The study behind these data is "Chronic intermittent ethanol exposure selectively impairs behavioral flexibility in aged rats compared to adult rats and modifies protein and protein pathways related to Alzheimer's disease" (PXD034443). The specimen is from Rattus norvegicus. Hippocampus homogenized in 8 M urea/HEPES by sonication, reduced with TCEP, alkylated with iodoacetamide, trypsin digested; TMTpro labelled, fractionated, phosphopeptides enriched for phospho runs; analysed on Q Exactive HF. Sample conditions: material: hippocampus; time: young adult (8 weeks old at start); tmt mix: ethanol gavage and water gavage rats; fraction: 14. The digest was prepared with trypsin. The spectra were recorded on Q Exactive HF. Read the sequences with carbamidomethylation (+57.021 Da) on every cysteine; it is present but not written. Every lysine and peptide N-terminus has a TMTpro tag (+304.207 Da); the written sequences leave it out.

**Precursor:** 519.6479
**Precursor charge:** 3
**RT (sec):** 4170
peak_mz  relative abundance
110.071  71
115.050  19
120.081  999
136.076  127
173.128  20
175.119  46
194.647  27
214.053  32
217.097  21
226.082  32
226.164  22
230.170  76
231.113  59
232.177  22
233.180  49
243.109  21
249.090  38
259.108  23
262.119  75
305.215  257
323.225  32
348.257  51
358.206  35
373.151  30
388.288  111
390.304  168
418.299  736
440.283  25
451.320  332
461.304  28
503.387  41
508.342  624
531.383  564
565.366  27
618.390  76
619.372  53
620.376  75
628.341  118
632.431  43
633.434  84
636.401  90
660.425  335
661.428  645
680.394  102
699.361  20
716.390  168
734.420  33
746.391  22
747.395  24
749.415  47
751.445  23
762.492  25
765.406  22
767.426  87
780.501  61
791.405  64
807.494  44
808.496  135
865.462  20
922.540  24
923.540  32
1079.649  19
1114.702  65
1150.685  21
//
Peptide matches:
#1 LLEFNQGK (0.99)
Mods: only the fixed ones
Formula: C59[13C]14H119N13[15N]4O19
Theoretical neutral mass: 1555.9219 Da
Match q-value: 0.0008
Source protein: Glycine--tRNA ligase (Gars1, Q5I0G4)
Residues: 300-307
Protein's organism: Rattus norvegicus
Fragment assignments:
mz,ion
120.081,imm. F
418.299,b1+
508.342,y2+
531.383,b2+
660.425,b3+
451.320,y1+
305.215,intact tag
390.304,a1+
636.401,y3+
618.390,y3-H2O+
262.119,internal FN
619.372,y3-NH3+
807.494,b4+
632.431,a3+
503.387,a2+
226.164,y1++
243.109,internal NQ